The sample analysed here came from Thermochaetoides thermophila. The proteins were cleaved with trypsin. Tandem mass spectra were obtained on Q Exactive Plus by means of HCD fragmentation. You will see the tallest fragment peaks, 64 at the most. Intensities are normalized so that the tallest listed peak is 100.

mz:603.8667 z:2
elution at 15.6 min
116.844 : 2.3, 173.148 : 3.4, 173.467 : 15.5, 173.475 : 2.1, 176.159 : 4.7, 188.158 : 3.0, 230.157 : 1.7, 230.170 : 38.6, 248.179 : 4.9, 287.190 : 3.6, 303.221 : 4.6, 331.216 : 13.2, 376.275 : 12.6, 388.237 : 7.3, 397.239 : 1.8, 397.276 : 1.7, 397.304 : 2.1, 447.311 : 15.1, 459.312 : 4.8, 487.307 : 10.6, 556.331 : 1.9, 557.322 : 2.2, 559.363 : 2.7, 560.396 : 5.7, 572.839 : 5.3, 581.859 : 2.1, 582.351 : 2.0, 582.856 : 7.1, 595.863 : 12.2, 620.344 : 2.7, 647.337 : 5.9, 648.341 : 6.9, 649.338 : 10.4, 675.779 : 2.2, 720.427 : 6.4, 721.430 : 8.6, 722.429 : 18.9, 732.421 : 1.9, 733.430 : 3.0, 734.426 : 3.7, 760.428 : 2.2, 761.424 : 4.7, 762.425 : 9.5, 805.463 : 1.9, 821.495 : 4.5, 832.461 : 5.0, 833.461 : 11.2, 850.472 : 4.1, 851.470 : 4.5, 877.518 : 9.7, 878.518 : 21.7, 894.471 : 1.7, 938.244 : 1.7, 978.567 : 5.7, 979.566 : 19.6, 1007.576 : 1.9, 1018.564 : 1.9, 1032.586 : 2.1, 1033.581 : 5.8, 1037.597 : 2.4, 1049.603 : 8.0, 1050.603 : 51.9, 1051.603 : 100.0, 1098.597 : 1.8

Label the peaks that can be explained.
m/z 230.170: intact tag
m/z 303.221: a1+
m/z 331.216: b1+
m/z 376.275: y1+
m/z 388.237: b2+
m/z 447.311: y2+
m/z 459.312: a3+
m/z 487.307: b3+
m/z 560.396: y3+
m/z 647.337: b4+
m/z 720.427: y4+
m/z 760.428: b5+

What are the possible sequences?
{"[TMT6plex]-TGVC[Carbamidomethyl]IAK[TMT6plex]": "secure"}